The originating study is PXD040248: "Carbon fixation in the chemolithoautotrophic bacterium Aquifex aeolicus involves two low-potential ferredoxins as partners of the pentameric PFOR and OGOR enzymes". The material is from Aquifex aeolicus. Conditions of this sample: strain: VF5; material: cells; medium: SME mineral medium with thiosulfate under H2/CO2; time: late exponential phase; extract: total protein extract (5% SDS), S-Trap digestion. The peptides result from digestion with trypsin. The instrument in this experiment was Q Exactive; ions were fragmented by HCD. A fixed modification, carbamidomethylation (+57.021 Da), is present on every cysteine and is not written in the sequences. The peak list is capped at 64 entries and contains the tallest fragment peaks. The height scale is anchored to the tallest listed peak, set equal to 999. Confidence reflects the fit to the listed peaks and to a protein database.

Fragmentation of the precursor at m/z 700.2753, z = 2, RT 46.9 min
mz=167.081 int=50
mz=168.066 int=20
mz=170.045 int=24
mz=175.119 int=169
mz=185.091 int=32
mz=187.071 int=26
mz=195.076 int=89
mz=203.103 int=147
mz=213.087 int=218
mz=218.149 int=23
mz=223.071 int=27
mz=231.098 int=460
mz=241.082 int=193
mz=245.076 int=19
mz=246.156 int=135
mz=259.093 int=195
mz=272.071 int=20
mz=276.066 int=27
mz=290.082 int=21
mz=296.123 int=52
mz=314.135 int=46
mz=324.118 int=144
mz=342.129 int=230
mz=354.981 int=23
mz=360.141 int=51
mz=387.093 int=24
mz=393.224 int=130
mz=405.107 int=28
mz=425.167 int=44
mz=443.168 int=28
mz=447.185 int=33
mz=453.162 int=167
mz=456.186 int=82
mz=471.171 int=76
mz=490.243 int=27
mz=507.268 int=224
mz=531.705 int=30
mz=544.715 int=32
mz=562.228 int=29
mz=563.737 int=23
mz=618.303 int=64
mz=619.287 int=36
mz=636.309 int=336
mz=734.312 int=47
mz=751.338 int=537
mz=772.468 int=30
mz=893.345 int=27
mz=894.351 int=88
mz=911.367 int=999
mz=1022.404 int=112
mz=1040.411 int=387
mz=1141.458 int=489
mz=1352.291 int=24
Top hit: EETECDENFAR (99%)
Molecular formula: C55H82N16O25S | Theoretical neutral mass: 1398.5358 Da | Matched intensity: 78% | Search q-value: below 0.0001 | Protein match: Phosphoglycerate kinase (pgk, O66519) | Location: 123-133 | Precursor neutral mass: 1398.536 Da
What each peak is: 175.119 is y1, 246.156 is y2, 393.224 is y3, 507.268 is y4, 636.309 is y5, 751.338 is y6, 911.367 is y7, 456.186 is y7^2, 1040.411 is y8, 1141.458 is y9, 259.093 is b2, 360.141 is b3, 490.243 is y4-17, 618.303 is y5-18, 619.287 is y5-17, 734.312 is y6-17, 447.185 is y7-18^2, 1022.404 is y8-18, 562.228 is y9-18^2, 241.082 is b2-18, 342.129 is b3-18, 471.171 is b4-18, 231.098 is a2, 245.076 is internal DE, 272.071 is internal EC-18, 276.066 is internal CD, 290.082 is internal EC, 405.107 is internal ECD